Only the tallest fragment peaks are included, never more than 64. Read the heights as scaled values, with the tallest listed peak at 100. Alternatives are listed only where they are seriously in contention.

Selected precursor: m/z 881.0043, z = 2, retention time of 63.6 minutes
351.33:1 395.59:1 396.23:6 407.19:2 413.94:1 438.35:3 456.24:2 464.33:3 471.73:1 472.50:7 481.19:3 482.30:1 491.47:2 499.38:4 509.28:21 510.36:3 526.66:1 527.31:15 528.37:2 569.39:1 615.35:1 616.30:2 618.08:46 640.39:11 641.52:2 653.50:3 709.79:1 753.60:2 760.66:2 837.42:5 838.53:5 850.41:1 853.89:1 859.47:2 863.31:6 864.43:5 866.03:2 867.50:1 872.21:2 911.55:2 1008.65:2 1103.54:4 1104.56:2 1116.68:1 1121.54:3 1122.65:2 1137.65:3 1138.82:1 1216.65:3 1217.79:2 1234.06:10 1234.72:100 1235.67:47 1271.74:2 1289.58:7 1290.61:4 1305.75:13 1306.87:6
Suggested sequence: AGLTLAPPEGTLPAPPPR(+6)
Reliability: 99%
Mods: a heavy SILAC label on R18; Molecular formula: C74[13C]6H131N21O23; Mass error: +0.7 ppm; Backbone bonds with an ion: 8 of 17; Measured neutral mass: 1759.994 Da; Order taken from the database: A1-L3, T4-L5, P8-E9, G10-T11, P13-A14, P15-R18
Assignments: 472.50 y4, 640.39 y6, 753.60 y7, 911.55 y9, 1137.65 y11, 1234.72 y12, 618.08 y12^2, 1305.75 y13, 653.50 y13^2, 760.66 y15^2, 527.31 b6, 1121.54 b12, 1289.58 b14, 837.42 y8-NH3, 1216.65 y12-H2O, 438.35 b5-H2O, 509.28 b6-H2O, 1103.54 b12-H2O, 499.38 a6, 872.21 precursor-H2O^2, 510.36 b6-H2O M+1, 528.37 b6 M+1, 641.52 y6 M+1, 1104.56 b12-H2O M+1, 1122.65 b12 M+1, 1138.82 y11 M+1, 1217.79 y12-H2O M+1, 1235.67 y12 M+1, 1290.61 b14 M+1, 1306.87 y13 M+1

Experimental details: Species: Mus musculus. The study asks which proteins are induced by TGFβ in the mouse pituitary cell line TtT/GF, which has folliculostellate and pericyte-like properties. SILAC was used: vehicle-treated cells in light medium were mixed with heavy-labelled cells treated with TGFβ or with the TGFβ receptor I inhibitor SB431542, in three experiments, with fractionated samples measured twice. Recorded for this sample: strain: TtT/GF; material: cultured cells; silac mix: vehicle (light) and TGFβ (heavy); fraction: fraction 13. Protease used: trypsin. The instrument in this experiment was LTQ Orbitrap. Expect fragment mass errors of up to 0.5 m/z.